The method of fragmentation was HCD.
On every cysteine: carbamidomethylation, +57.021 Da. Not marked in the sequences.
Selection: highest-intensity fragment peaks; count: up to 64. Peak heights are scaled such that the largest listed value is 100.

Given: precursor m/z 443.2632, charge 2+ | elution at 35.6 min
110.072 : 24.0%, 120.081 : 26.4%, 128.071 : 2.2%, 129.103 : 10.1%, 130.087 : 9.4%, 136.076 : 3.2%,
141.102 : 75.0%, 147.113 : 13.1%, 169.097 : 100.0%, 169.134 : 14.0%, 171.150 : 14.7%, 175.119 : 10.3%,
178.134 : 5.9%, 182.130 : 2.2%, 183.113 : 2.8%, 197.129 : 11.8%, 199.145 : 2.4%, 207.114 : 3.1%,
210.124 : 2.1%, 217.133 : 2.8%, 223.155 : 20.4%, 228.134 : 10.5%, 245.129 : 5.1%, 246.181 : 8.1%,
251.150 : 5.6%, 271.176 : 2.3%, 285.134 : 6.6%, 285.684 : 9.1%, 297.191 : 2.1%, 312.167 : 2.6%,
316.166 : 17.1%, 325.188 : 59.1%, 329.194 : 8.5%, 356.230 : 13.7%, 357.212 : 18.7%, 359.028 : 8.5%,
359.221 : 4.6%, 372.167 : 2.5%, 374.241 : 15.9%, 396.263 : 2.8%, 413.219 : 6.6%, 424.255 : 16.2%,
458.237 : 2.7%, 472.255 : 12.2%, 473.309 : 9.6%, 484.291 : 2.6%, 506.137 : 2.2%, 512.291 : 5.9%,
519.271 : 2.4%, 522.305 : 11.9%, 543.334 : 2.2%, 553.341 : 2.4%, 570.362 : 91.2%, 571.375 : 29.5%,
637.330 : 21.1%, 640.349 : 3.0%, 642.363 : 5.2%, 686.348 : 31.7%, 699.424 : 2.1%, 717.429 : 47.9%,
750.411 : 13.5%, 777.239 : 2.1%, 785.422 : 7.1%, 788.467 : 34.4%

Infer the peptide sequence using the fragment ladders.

Converting the precursor at m/z 443.2632 (2+) to neutral mass gives 884.512 Da.

y series read C-terminus first; origin at water plus a proton (19.018):
y1 147.113: +128.095 = K
y2 246.181: +99.068 = V
y3 374.241: +128.060 = Q
y4 473.309: +99.068 = V
y5 570.362: +97.053 = P
y6 717.429: +147.067 = F
y7 788.467: +71.038 = A
Final y -> MH+: 97.05 = P

b ladder, read from the N-terminal end, beginning with a proton (1.007):
b2 169.097: +168.090 = a gap that could be A + P
b3 316.166: +147.069 = F
b4 413.219: +97.053 = P
b5 512.291: +99.072 = V
b6 640.349: +128.058 = Q
Remainder from the last b ion to MH+ minus water: 227.16 = a gap that could be K + V

The peptide PAFPVQVK is the match, with a theoretical mass of 884.512 Da.

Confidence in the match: 99%
Fragment assignments:
169.097	b2
570.362	y5
141.102	a2
325.188	int(PVQ)
717.429	y6
788.467	y7
120.081	imm F
357.212	y3-17
316.166	b3
424.255	int(PVQV)
374.241	y3
169.134	int(PV-28)
356.230	y3-18
147.113	y1
472.255	int(FPVQ)
197.129	int(PV)
228.134	int(VQ)
129.103	y1-18
473.309	y4
130.087	y1-17
285.684	y5^2+
246.181	y2
413.219	b4
512.291	b5
245.129	int(FP)
359.221	y6^2+
640.349	b6
217.133	int(FP-28)
484.291	a5
553.341	y5-17